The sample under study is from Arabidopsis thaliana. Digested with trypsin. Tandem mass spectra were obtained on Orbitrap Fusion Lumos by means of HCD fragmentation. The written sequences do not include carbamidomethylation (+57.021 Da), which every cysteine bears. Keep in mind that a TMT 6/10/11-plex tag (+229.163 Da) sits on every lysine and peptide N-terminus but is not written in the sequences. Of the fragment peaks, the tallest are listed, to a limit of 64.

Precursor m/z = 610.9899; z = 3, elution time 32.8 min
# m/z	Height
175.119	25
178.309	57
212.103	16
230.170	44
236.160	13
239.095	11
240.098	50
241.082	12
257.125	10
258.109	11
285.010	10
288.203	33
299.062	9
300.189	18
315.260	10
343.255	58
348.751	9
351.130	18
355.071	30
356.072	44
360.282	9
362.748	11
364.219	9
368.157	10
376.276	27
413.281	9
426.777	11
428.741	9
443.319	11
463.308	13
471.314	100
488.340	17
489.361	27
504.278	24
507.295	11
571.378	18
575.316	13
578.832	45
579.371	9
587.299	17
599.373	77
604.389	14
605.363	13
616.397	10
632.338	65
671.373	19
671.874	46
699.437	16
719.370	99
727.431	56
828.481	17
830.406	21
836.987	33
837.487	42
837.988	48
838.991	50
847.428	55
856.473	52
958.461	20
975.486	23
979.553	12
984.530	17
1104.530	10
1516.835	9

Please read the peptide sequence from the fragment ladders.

The precursor, m/z 610.9899 with charge state 3+, has neutral mass 1829.948 Da.

With water plus a proton (19.018) as the starting point, the y ladder from the C-terminus reads:
y1 175.119: +156.101 = R
y2 288.203: +113.084 = L/I
y4 504.278: +216.075 = possibly D + T, or E + S (order not shown)
y5 575.316: +71.038 = A
y6 632.338: +57.022 = G
y7 719.370: +87.032 = S
y8 847.428: +128.058 = Q
y9 975.486: +128.058 = Q
y10 1104.530: +129.044 = E
Subtracting the last y ion from MH+: 726.43 = an unresolved gap

The b series is read from the N-terminus and starts from a proton (1.007):
b1 343.255: +342.248 = L/I with the terminal +229.16
b2 471.314: +128.059 = Q
b3 599.373: +128.059 = Q
b4 727.431: +128.058 = Q
b5 856.473: +129.042 = E
b6 984.530: +128.057 = Q

Combined: LQQQEQQSGA[gap 216.075]LR. These steps give only the mass of each gap. Any L could be I.

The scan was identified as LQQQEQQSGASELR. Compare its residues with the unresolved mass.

216.075 = SE (calculated 216.075)
Calculated mass 1829.943 Da; observed 1829.948 Da.

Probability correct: 99%
Fragment ions:
175.119	y1
230.170	cleaved tag
240.098	int(QE-H2O)
257.125	int(QQ)
258.109	int(QE)
288.203	y2
315.260	a1
343.255	b1
443.319	a2
471.314	b2
504.278	y4
571.378	a3
575.316	y5
599.373	b3
632.338	y6
699.437	a4
719.370	y7
727.431	b4
828.481	a5
830.406	y8-NH3
847.428	y8
856.473	b5
958.461	y9-NH3
975.486	y9
984.530	b6
1104.530	y10